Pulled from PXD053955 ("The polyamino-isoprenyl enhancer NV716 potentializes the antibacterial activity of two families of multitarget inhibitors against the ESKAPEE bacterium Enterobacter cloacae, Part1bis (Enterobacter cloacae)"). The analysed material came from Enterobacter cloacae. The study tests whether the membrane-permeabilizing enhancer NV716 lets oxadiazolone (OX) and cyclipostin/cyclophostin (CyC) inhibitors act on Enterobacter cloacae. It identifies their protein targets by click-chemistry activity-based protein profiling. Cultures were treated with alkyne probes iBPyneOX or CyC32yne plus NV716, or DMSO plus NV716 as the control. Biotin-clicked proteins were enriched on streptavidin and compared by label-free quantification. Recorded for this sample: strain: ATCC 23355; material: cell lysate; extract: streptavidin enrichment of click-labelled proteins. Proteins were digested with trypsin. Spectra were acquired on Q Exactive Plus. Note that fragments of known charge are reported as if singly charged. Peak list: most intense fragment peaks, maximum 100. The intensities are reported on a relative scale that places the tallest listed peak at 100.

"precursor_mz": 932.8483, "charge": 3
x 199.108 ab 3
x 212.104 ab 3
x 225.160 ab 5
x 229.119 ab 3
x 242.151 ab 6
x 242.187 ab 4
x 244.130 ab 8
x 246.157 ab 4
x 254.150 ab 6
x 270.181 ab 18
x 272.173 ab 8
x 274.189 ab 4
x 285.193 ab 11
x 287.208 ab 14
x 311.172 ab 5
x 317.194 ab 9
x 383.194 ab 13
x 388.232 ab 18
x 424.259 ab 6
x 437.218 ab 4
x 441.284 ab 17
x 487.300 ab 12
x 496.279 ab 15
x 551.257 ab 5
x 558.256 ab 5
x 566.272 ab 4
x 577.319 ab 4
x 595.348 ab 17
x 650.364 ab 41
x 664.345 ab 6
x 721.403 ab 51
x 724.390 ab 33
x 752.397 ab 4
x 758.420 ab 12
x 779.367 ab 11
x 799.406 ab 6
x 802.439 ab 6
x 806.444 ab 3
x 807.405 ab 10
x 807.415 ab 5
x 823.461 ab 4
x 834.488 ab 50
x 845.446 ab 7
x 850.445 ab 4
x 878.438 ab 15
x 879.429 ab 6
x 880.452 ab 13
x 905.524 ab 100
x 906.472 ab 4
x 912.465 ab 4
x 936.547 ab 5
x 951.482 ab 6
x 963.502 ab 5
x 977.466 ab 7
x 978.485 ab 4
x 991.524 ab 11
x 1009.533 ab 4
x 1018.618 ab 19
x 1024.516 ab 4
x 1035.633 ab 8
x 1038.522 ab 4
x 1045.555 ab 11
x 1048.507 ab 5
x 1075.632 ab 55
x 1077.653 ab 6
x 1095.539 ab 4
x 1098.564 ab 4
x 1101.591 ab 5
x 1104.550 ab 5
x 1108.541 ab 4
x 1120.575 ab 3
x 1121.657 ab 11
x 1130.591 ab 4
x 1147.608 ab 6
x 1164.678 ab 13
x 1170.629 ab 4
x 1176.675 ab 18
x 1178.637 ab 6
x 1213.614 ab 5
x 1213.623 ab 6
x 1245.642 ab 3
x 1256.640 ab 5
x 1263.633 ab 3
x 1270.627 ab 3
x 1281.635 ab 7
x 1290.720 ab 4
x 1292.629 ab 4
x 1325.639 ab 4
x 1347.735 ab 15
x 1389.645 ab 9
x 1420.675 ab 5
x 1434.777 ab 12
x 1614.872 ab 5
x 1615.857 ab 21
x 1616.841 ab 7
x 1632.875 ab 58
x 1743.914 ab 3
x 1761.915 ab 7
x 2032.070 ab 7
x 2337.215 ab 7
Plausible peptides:
- GVLK[Carbamyl]PGVELVEPTSGNTGIALAYVAAAR 90%
Mods: carbamylation on K4
Chemical formula: C124H206N34O39
Calculated monoisotopic mass: 2795.5181 Da
Share of listed intensity explained: 63%
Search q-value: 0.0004
Observed mass: 2795.523 Da
Residues whose order the peaks leave open: G1-L3, P5-G6, V7-E8, P12-T13, A27-R28
Assignments: 199.108: PT internal | 229.119: VE internal | 242.151: GIA internal | 242.187: a(3)+ | 246.157: y(2)+ | 254.150: PGV internal | 270.181: b(3)+ | 285.193: LK[Carbamyl] internal | 317.194: y(3)+ | 383.194: PGVE internal | 388.232: y(4)+ | 424.259: b(4)-NH3+ | 441.284: b(4)+ | 487.300: y(5)+ | 496.279: PGVEL internal | 558.256: PTSGNT internal | 595.348: b(6)+ | 650.364: y(6)+ | 721.403: y(7)+ | 806.444: b(8)-NH3+ | 823.461: b(8)+ | 834.488: y(8)+ | 905.524: y(9)+ | 936.547: b(9)+ | 1018.618: y(10)+ | 1035.633: b(10)+ | 1075.632: y(11)+ | 1101.591: y(22)++ | 1164.678: b(11)+ | 1176.675: y(12)+ | 1178.637: y(24)++ | 1290.720: y(13)+ | 1347.735: y(14)+ | 1434.777: y(15)+ | 1614.872: y(17)-H2O+ | 1615.857: y(17)-NH3+ | 1632.875: y(17)+ | 1743.914: y(18)-H2O+ | 1761.915: y(18)+